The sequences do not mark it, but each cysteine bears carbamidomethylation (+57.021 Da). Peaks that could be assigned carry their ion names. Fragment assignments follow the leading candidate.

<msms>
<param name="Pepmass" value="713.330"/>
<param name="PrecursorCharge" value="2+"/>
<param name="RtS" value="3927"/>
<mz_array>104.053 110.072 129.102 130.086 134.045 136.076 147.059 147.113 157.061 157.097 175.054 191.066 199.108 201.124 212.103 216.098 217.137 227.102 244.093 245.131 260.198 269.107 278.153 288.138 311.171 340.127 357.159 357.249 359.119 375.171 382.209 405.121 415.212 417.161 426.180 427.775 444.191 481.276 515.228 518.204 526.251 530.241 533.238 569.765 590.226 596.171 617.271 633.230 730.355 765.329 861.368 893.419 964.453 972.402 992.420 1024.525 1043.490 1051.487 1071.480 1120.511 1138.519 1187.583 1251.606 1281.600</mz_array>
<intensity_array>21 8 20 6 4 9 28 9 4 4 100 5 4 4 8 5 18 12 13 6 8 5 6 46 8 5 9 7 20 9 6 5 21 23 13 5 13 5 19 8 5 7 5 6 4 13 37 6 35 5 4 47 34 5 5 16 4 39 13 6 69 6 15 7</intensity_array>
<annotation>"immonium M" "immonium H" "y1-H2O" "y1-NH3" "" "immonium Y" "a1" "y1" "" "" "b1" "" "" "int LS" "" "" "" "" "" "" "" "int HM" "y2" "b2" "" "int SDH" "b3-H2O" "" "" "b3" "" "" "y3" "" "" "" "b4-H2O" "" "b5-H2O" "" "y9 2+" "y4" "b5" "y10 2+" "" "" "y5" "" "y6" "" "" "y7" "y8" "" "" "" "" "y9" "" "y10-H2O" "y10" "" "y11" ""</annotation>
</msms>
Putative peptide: (+43.01)-MLSSAYISDHMK (confidence 0.99)
Mods: carbamylation on the N-terminus | Theoretical neutral mass: 1424.6428 Da | Bonds covered: 11 of 11 | From protein: Myc-associated zinc finger protein (MAZ, P56270) | Species: Homo sapiens | Precursor neutral mass: 1424.645 Da | Order not fixed by the main ion series: none

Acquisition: Source species: Homo sapiens. Conditions of this sample: strain: U2OS; extract: His10-SUMO-2 conjugate purification (denaturing). Protein digestion was performed with trypsin. Fragmentation used: HCD.